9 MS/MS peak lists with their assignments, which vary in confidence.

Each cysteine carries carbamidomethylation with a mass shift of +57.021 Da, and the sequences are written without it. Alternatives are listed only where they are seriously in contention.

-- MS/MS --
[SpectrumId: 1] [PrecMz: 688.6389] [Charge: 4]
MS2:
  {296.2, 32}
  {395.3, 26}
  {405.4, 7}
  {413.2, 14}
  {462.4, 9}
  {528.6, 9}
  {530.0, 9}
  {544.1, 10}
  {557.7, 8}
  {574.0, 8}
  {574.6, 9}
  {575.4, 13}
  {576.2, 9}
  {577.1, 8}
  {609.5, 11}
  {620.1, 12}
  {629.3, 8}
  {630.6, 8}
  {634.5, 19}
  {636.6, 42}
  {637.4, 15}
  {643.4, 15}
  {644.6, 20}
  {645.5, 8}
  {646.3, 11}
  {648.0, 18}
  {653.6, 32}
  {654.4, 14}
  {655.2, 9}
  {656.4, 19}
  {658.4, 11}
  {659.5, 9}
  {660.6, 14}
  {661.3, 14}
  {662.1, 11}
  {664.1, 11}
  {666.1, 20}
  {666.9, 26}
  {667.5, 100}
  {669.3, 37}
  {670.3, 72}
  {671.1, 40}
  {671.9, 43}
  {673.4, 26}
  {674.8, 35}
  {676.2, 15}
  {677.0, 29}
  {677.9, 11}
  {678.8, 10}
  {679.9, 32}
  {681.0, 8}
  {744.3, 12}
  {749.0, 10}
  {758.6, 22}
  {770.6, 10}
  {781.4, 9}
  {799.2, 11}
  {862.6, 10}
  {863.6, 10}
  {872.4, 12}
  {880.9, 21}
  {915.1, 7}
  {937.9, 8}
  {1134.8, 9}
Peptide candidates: not identified

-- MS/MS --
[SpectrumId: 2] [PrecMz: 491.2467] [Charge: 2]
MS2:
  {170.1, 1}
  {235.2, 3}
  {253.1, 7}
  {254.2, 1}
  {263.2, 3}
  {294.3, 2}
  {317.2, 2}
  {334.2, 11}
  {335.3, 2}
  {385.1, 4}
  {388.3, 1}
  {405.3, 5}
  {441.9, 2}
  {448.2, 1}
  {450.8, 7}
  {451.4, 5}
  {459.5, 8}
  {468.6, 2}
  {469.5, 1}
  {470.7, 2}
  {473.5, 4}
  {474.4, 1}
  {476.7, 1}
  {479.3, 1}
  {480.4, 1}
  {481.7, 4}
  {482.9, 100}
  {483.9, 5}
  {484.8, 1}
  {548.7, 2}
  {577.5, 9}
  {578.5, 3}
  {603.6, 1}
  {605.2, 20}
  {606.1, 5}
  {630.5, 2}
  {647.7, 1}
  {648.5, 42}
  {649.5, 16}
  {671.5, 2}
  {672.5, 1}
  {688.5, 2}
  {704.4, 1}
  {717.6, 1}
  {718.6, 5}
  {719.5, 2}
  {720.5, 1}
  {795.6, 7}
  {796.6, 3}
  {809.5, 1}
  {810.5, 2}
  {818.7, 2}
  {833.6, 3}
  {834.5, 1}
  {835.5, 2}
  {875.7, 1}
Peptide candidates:
1. WM(ox)APSVFK (prob. 0.95)
Fragment annotation: 294.3 y2+ | 334.2 b2+ | 405.3 b3+ | 577.5 y5+ | 578.5 y5+ isotope | 648.5 y6+ | 649.5 y6+ isotope | 688.5 b6+ | 795.6 y7+ | 796.6 y7+ isotope | 835.5 b7+

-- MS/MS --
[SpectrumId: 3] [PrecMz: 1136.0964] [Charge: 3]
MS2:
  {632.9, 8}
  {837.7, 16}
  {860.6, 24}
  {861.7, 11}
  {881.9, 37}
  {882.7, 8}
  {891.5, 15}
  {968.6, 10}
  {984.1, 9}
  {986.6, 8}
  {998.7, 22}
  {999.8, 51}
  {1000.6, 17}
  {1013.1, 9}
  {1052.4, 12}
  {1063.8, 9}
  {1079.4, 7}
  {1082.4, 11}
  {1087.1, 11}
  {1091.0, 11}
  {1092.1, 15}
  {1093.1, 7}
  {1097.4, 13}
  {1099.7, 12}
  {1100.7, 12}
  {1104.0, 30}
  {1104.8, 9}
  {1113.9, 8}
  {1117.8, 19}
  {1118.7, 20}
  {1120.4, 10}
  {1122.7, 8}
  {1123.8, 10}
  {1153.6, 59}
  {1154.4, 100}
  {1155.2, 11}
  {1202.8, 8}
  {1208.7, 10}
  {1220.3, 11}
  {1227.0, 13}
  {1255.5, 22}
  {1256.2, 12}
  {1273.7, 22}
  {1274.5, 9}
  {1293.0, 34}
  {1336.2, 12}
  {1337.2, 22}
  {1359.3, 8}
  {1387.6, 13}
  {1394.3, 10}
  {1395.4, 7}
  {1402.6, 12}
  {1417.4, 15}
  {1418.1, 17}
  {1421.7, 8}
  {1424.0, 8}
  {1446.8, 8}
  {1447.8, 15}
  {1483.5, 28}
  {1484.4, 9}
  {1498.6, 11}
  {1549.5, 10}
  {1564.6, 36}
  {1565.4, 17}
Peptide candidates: no reliable match

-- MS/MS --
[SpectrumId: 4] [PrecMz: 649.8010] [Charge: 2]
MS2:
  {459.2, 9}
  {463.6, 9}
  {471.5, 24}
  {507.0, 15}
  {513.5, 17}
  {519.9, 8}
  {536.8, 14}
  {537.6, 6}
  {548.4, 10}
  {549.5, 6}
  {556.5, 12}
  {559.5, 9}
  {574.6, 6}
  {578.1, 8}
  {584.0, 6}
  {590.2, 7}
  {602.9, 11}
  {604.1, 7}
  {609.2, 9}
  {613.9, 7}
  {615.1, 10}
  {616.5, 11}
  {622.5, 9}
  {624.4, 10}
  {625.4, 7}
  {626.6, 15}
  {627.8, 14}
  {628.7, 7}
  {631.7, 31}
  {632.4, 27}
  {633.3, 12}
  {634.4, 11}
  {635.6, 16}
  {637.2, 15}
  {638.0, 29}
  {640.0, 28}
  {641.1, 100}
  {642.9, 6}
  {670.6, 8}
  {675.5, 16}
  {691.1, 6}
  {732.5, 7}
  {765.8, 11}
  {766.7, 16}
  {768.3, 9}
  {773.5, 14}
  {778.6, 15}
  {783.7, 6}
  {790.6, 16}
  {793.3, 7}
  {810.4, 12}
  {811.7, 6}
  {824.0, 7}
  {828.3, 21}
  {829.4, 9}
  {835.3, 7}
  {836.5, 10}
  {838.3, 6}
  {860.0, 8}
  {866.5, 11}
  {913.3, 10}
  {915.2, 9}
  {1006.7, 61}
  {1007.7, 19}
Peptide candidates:
1. YESEDGFPNLK (prob. 0.35)
Fragment annotation: 471.5 y4+ | 624.4 b5+ | 641.1 precursor-H2O++ | 675.5 y6+ | 790.6 y7+ | 810.4 b7-H2O+ | 828.3 b7+ | 829.4 b7+ isotope | 1006.7 y9+ | 1007.7 y9+ isotope

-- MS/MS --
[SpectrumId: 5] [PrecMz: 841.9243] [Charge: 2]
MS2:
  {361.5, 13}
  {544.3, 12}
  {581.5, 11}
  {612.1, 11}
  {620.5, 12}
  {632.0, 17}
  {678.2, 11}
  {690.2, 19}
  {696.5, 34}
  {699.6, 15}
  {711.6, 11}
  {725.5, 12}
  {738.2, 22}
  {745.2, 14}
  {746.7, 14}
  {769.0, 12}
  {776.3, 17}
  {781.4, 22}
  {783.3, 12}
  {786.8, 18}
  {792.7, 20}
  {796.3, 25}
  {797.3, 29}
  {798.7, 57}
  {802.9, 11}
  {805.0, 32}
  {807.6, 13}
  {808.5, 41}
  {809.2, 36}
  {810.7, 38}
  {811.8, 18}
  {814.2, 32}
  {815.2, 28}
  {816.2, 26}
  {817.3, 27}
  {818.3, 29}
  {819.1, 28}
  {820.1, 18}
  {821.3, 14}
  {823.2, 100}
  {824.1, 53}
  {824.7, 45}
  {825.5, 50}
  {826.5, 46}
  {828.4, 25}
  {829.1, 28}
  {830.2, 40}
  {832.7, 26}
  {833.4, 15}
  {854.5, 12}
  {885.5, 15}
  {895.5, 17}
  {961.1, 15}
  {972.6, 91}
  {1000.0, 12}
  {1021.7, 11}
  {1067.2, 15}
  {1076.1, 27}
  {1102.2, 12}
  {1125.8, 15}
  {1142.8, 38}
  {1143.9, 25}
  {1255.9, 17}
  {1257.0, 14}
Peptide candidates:
1. AGAEVLGISADGQETHK (prob. 0.25)
2. AGAEVIGISADGQETHK (prob. 0.25)
Fragment annotation (first sequence): 678.2 y13++ | 699.6 y6+ | 711.6 b8+ | 798.7 b9+ | 885.5 y8+ | 972.6 y9+ | 1142.8 y11+ | 1143.9 y11+ isotope | 1255.9 y12+ | 1257.0 y12+ isotope

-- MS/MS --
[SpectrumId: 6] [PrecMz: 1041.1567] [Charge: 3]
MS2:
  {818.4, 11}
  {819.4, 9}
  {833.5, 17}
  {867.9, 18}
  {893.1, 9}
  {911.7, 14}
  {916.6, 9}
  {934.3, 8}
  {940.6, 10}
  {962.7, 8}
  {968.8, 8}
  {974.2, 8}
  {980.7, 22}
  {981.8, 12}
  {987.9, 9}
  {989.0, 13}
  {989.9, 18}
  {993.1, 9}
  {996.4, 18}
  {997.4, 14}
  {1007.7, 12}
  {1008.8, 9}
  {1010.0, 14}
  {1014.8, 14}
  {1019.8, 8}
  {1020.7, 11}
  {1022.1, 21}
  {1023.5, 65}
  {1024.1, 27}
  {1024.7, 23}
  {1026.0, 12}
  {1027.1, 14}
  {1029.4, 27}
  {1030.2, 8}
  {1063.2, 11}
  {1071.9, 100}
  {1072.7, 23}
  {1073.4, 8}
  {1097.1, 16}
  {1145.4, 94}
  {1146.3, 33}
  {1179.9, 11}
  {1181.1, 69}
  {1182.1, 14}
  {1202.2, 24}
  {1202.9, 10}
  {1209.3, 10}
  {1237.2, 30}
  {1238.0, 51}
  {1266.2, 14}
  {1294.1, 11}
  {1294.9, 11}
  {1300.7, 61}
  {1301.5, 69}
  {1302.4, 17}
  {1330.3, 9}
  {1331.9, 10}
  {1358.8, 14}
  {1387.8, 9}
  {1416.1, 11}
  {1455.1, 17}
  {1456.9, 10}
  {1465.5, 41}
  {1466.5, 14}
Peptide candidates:
1. MCIEDSSSHVWAIAFQEAAQEIVGM(ox)PAK (prob. 0.40)
Fragment annotation: 867.9 b15++ | 996.4 b17++ | 1237.2 y23++ | 1387.8 y13+

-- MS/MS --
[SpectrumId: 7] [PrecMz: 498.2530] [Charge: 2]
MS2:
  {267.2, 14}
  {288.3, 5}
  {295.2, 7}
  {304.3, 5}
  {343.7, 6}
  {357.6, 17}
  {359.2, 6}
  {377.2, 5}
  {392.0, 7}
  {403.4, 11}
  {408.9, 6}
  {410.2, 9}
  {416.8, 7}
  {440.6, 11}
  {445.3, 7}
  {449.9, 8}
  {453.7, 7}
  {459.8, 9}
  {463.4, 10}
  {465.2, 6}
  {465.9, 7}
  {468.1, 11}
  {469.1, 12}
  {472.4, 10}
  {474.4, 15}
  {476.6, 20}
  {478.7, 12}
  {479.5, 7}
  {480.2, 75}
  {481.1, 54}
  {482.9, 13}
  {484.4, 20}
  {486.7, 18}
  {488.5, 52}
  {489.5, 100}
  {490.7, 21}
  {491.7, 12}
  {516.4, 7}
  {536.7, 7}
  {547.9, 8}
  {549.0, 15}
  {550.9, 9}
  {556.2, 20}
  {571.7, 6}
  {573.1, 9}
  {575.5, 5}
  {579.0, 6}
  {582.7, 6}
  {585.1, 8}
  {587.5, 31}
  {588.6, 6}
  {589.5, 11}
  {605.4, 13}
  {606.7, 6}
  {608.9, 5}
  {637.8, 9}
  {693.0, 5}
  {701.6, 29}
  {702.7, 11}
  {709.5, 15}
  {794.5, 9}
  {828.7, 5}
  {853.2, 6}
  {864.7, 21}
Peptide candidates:
1. MYNALVER (prob. 0.85)
Fragment annotation: 267.2 a2+ | 295.2 b2+ | 304.3 y2+ | 403.4 y3+ | 463.4 b4-NH3+ | 480.2 b4+ | 489.5 precursor-H2O++ | 516.4 y4+ | 575.5 b5-H2O+ | 587.5 y5+ | 588.6 y5+ isotope | 701.6 y6+ | 702.7 y6+ isotope | 864.7 y7+

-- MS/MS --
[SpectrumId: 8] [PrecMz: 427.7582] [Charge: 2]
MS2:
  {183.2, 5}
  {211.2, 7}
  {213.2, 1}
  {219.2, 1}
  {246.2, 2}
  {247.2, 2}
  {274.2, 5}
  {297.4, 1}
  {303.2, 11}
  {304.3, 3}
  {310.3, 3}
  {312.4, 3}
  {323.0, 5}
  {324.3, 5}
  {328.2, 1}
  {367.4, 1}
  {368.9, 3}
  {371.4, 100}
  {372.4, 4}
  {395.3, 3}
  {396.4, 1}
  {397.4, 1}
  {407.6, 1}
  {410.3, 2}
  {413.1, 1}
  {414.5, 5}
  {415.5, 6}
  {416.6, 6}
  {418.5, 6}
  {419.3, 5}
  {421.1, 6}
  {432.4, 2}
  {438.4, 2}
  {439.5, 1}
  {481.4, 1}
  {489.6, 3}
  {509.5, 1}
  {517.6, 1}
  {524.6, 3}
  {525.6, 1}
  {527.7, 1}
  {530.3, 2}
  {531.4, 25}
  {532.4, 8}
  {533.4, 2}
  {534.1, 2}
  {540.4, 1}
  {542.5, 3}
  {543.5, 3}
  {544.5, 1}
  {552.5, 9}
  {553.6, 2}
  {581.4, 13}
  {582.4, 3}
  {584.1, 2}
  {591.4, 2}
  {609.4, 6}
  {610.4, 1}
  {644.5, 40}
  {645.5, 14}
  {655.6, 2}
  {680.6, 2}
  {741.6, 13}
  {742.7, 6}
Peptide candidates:
1. LPIVEQR (prob. 0.90)
Fragment annotation: 183.2 a2+ | 211.2 b2+ | 303.2 y2+ | 324.3 b3+ | 371.4 y6++ | 531.4 y4+ | 532.4 y4+ isotope | 552.5 b5+ | 553.6 b5+ isotope | 644.5 y5+ | 645.5 y5+ isotope | 741.6 y6+ | 742.7 y6+ isotope

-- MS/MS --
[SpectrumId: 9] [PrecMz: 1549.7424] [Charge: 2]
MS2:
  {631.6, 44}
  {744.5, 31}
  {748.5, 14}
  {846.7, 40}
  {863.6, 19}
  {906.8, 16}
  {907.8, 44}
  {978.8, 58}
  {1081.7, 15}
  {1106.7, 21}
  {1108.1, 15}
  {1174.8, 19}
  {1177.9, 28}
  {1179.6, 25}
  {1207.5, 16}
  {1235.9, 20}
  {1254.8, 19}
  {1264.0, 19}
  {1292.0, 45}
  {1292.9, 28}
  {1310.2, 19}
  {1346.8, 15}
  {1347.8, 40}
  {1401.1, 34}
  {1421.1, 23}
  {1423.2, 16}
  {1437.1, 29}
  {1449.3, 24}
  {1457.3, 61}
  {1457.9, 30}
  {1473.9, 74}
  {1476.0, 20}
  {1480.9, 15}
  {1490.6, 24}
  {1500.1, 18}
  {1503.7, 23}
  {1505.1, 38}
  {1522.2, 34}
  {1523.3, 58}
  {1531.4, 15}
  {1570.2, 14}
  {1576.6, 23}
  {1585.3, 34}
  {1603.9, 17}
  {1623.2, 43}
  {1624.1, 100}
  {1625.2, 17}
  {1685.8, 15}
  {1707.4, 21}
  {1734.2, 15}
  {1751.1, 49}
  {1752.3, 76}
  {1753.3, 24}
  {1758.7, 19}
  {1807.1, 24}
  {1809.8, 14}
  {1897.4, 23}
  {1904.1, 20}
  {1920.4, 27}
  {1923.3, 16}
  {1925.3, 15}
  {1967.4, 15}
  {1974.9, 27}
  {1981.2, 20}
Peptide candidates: unassigned

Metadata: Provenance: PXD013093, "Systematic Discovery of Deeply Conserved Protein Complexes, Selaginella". In terms of species, the sample is from Selaginella moellendorffii. Protease: trypsin. Spectra were acquired on Orbitrap Fusion Lumos. Low-resolution MS/MS; allow 0.5 m/z on fragment masses.